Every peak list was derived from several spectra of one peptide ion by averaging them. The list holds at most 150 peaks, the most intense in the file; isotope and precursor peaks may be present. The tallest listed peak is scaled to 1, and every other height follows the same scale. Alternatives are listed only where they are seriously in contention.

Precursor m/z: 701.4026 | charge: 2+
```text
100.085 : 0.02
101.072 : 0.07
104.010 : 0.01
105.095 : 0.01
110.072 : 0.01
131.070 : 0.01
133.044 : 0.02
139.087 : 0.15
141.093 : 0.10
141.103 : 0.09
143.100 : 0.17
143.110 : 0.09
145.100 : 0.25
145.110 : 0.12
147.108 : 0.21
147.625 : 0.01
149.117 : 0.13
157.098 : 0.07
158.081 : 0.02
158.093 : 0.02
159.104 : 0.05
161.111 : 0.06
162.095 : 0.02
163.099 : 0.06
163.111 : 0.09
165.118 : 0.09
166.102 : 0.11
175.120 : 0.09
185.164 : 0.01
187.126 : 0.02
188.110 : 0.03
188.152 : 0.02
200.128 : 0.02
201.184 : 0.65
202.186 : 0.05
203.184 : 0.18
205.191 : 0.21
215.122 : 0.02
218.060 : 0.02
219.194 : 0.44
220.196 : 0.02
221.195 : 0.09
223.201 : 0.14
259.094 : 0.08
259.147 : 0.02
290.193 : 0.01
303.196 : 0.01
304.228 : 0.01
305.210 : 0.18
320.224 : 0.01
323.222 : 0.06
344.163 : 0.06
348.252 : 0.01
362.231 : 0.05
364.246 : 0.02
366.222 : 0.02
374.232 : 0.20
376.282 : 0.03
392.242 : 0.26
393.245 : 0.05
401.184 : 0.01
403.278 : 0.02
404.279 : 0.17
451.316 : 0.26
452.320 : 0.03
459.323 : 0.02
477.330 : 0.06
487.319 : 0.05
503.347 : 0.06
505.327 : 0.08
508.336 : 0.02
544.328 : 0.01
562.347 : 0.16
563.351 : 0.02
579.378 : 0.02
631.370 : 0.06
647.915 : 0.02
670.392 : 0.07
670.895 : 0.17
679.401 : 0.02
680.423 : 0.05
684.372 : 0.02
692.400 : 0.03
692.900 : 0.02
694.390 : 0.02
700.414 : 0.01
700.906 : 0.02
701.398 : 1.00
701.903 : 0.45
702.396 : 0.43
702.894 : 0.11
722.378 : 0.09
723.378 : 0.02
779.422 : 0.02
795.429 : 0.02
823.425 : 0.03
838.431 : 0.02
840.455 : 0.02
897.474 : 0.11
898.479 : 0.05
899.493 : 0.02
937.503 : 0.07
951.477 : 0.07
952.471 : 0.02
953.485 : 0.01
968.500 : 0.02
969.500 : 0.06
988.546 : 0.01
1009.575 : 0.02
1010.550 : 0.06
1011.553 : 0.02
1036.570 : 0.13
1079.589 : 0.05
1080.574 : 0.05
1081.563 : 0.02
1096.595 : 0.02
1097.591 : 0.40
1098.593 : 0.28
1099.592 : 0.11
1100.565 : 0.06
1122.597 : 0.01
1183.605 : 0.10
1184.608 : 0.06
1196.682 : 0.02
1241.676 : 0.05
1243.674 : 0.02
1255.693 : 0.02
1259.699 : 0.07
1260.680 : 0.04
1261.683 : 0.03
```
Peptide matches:
1. (itraq8)-SLGC(cam)TQK(itraq8) (prob. 99%)
Chemical formula: C45[13C]14H104N16[15N]2O18S
Explained intensity: 36%
Source protein: Altronate dehydratase (uxaA, P42604)
Species: Escherichia coli
Order taken from the database: none
Fragment ions: 101.072 -> immonium Q, 133.044 -> immonium C(cam), 305.210 -> tag ion, 364.246 -> a1, 392.242 -> b1, 393.245 -> b1 13C, 451.316 -> y1, 452.320 -> y1 13C, 477.330 -> a2, 487.319 -> b2-H2O, 505.327 -> b2, 562.347 -> b3, 563.351 -> b3 13C, 579.378 -> y2, 680.423 -> y3, 692.400 -> precursor-H2O(2+), 692.900 -> precursor-H2O(2+) 13C, 694.390 -> a4, 701.398 -> precursor(2+), 701.903 -> precursor(2+) 13C, 702.396 -> precursor(2+) 13C2, 702.894 -> precursor(2+) 13C3, 722.378 -> b4, 723.378 -> b4 13C, 795.429 -> a5, 823.425 -> b5, 840.455 -> y4, 897.474 -> y5, 898.479 -> y5 13C, 899.493 -> y5 13C2, 951.477 -> b6, 952.471 -> b6 13C, 953.485 -> b6 13C2, 1010.550 -> y6, 1011.553 -> y6 13C

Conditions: The sample comes from Escherichia coli. Tandem mass spectra were obtained by HCD.